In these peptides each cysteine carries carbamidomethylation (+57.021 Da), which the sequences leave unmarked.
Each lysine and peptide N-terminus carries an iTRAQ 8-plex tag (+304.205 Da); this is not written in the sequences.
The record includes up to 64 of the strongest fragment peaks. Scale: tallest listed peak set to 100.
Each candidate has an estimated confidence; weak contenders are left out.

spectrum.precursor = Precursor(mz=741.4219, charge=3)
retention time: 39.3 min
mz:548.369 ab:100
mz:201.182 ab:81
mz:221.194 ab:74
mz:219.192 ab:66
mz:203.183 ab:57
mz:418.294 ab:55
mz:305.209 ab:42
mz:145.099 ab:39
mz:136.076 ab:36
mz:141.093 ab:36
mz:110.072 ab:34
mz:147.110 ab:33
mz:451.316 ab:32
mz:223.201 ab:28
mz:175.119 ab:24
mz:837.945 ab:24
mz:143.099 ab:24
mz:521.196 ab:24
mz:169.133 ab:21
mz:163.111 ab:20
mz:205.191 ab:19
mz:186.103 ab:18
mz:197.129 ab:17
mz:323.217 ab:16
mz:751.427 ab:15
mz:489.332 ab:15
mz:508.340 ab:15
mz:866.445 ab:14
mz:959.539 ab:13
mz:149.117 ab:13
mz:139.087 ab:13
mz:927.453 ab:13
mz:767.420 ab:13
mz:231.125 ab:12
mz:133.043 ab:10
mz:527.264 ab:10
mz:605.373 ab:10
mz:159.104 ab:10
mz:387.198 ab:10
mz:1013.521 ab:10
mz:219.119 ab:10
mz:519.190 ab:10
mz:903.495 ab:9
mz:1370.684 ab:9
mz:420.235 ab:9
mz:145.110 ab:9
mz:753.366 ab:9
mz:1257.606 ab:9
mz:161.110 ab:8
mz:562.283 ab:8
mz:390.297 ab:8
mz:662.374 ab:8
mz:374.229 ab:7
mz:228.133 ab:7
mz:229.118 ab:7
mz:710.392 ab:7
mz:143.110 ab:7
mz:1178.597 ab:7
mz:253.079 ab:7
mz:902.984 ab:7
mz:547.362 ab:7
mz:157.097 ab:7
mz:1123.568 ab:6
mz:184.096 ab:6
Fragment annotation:
451.316: y1
548.369: y2
605.373: y5++
902.984: y10++
418.294: b1
489.332: b2
751.427: b4
1013.521: b6
837.945: b9++
390.297: a1
662.374: DKN internal
305.209: whole tag
Best candidate: IAFDFDKNDPK
ID confidence: confident
Modifications: only the fixed ones | Monoisotopic mass: 2221.2511 Da | Precursor error: -3.2 ppm | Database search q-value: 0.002 | Protein: NADH dehydrogenase [ubiquinone] 1 alpha subcomplex subunit 10, mitochondrial (C7M84_017349, A0A3R7SKG8) | Protein's organism: Penaeus vannamei

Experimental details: Biological source: Penaeus vannamei. The sample was digested using trypsin. Instrument: Q Exactive HF.